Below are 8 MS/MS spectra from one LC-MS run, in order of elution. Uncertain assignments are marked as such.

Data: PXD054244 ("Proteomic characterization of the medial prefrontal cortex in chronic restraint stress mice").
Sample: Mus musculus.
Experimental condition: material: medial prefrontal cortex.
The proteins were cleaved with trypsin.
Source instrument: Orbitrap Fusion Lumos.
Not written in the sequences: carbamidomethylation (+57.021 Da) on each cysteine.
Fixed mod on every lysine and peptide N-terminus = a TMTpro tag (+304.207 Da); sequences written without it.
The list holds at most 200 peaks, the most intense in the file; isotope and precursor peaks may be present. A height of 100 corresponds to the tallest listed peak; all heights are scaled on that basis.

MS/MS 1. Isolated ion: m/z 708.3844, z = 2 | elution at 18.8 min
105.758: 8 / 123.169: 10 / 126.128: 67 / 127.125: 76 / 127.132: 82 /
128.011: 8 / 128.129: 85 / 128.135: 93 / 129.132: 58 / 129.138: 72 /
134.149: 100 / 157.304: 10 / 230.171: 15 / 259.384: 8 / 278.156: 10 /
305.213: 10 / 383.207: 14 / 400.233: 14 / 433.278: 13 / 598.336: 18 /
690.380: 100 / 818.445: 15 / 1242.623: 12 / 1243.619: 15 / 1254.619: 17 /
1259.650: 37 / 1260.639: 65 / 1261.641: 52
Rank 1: QEQQPTPGAR
Match probability: 85%
Mods: only the fixed ones | Elemental formula: C53[13C]7H99N17[15N]2O20 | Matched intensity: 75% | From protein: Inactive dipeptidyl peptidase 10 (Dpp10, Q6NXK7) | Taxon: Mus musculus
Peaks accounted for: 690.380: b3, 134.149: reporter ion, 128.135: reporter ion, 128.129: reporter ion, 127.132: reporter ion, 127.125: reporter ion, 129.138: reporter ion, 126.128: reporter ion, 129.132: reporter ion, 598.336: y6, 818.445: b4, 383.207: y4-NH3, 400.233: y4, 433.278: b1

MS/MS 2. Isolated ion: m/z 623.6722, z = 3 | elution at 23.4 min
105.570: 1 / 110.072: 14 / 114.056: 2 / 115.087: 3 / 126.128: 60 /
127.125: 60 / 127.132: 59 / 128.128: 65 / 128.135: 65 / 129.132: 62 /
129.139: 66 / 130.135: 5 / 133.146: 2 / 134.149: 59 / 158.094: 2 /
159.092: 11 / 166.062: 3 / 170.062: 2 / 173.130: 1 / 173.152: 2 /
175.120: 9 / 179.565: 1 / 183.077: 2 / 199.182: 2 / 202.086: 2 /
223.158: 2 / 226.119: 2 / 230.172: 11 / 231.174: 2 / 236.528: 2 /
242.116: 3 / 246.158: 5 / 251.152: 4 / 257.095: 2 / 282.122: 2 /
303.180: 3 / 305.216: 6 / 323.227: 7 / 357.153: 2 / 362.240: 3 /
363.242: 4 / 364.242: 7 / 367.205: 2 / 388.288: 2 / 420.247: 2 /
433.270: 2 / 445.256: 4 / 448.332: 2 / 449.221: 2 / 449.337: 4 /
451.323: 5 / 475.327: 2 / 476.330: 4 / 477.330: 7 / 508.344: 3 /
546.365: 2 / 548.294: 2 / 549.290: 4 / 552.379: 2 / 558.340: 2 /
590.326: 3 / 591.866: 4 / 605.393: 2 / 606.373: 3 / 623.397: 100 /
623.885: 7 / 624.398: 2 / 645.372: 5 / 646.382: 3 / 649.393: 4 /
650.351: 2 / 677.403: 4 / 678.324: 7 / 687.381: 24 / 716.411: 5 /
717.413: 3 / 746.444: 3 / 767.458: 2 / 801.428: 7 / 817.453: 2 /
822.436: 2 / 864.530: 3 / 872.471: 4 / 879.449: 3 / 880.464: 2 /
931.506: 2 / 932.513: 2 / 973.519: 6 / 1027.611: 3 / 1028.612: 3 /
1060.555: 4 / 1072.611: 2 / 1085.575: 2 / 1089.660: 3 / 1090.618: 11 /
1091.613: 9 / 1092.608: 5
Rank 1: none found

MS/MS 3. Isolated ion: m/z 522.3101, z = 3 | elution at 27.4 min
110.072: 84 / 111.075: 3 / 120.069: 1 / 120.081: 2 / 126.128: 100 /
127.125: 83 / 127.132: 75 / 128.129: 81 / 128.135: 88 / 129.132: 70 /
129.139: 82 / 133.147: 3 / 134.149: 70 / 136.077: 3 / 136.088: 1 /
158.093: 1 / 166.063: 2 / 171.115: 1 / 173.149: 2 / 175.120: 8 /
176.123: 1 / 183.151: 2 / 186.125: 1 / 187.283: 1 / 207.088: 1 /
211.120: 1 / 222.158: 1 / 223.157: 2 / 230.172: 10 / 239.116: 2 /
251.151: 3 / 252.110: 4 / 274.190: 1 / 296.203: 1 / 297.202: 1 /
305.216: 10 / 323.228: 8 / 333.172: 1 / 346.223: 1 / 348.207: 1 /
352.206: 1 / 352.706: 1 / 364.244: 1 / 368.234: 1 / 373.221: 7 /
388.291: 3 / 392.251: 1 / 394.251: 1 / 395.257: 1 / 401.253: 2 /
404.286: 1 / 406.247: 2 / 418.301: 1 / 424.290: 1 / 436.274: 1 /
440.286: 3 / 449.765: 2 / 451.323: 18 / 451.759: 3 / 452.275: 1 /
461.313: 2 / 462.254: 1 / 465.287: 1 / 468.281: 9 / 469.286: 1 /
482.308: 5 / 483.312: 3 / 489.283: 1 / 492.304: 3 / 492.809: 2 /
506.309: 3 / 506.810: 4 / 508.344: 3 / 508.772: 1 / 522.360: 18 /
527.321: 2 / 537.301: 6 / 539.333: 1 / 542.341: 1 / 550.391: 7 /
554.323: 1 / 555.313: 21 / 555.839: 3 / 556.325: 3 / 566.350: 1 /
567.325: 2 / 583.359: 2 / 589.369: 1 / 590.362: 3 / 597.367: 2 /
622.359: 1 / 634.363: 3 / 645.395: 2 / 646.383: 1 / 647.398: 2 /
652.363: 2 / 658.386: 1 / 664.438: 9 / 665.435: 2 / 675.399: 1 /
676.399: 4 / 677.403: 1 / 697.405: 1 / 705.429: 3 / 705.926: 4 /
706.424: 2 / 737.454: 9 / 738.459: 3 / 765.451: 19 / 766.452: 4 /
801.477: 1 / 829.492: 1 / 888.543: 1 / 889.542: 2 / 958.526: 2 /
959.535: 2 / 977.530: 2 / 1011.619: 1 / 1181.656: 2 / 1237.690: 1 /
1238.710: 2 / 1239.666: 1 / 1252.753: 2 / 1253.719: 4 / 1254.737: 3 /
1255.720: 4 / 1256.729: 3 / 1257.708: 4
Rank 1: VGQSIMHGK
Match probability: 70%
Peaks accounted for: 126.128: reporter ion, 128.135: reporter ion, 110.072: immonium H, 127.125: reporter ion, 129.139: reporter ion, 128.129: reporter ion, 127.132: reporter ion, 134.149: reporter ion, 129.132: reporter ion, 451.323: y1, 305.216: cleaved tag, 676.399: b4, 508.344: y2, 111.075: immonium H M+1, 133.147: reporter ion, 889.542: y5, 645.395: y3, 461.313: b2, 589.369: b3, 404.286: b1, 658.386: b4-H2O, 677.403: b4 M+1

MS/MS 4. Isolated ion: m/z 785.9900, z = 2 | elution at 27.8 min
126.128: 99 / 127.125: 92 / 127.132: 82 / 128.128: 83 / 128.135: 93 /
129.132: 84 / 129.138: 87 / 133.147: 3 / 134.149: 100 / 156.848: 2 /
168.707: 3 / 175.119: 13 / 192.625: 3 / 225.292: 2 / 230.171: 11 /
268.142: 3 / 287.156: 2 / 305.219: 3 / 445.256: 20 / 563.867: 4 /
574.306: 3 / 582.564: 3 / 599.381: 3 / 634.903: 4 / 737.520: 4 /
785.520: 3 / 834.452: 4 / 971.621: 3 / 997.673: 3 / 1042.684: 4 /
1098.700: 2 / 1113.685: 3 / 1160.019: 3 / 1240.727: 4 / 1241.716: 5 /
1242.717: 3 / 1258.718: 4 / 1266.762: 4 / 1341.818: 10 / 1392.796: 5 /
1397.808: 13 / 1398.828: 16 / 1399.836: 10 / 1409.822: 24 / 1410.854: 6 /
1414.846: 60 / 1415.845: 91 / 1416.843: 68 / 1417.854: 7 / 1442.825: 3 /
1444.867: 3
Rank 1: no peptide assigned

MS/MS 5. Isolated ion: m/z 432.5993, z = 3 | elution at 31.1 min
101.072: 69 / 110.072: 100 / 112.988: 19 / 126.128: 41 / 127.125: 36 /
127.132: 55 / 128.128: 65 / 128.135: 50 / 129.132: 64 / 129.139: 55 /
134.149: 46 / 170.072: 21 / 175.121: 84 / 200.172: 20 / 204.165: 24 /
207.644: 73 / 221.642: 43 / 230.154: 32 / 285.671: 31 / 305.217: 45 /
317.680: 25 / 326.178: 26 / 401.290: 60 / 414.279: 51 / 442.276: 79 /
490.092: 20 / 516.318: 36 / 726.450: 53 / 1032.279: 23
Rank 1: HQPLDLIR
Match probability: 80%
Peaks accounted for: 110.072: immonium H, 175.121: y1, 442.276: b1, 101.072: immonium Q, 128.128: reporter ion, 129.132: reporter ion, 401.290: y3, 127.132: reporter ion, 129.139: reporter ion, 726.450: y6, 414.279: a1, 128.135: reporter ion, 134.149: reporter ion, 305.217: cleaved tag, 221.642: b1^2, 126.128: reporter ion, 516.318: y4, 127.125: reporter ion, 285.671: b2^2

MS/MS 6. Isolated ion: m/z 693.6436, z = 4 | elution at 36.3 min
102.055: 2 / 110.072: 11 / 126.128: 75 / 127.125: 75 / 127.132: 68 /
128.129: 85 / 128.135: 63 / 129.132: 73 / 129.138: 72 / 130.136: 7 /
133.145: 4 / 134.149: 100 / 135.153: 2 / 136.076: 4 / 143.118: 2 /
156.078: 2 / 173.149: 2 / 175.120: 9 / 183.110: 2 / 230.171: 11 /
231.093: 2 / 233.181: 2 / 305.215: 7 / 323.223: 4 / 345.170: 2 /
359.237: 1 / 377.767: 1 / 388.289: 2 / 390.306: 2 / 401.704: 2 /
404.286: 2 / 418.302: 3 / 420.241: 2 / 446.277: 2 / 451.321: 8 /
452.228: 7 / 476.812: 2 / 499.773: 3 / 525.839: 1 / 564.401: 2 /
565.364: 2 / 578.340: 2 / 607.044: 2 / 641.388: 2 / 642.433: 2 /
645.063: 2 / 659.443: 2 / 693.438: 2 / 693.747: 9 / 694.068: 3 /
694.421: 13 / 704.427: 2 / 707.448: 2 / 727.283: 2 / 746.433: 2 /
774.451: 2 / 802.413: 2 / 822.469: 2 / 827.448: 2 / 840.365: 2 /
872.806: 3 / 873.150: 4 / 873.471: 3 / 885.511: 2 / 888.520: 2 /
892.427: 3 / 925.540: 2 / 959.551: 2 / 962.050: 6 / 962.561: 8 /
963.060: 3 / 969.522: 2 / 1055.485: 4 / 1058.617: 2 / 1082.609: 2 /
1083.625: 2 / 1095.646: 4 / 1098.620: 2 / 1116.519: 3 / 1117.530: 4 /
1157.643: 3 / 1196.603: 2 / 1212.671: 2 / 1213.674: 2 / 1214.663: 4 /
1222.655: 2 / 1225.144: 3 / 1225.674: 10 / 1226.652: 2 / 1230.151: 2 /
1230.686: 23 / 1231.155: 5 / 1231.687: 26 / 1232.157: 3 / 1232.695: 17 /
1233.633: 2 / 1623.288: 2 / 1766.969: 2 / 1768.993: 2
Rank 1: unknown

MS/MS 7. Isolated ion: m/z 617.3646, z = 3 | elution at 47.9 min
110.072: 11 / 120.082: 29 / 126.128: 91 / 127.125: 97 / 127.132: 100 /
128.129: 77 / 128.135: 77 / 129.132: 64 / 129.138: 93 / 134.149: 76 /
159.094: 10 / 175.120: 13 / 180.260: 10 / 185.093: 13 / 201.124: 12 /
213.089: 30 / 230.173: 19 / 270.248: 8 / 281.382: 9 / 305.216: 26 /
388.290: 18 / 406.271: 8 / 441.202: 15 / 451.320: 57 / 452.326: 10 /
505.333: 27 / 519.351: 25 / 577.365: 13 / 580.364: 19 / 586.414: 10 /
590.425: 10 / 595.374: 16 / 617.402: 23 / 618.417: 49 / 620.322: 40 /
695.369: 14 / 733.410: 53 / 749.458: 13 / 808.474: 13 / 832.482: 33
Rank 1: EGELVLPDLEK
Match probability: 85%
Mods: only the fixed ones | Elemental formula: C71[13C]14H142N14[15N]4O26 | Matched intensity: 70% | From protein: LIM domain only 7 (Lmo7, A0AAQ4VMW3) | Taxon: Mus musculus
Peaks accounted for: 127.132: reporter ion, 127.125: reporter ion, 129.138: reporter ion, 126.128: reporter ion, 128.129: reporter ion, 128.135: reporter ion, 134.149: reporter ion, 129.132: reporter ion, 451.320: y1, 733.410: b4, 620.322: b3, 832.482: b5, 305.216: cleaved tag, 580.364: y2, 808.474: y4, 452.326: y1 M+1

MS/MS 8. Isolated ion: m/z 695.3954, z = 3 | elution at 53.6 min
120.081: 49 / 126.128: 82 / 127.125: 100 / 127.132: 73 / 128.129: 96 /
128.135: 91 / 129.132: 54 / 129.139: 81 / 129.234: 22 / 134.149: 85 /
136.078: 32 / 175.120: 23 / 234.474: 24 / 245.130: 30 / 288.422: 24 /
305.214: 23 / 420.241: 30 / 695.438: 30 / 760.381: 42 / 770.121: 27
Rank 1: no confident match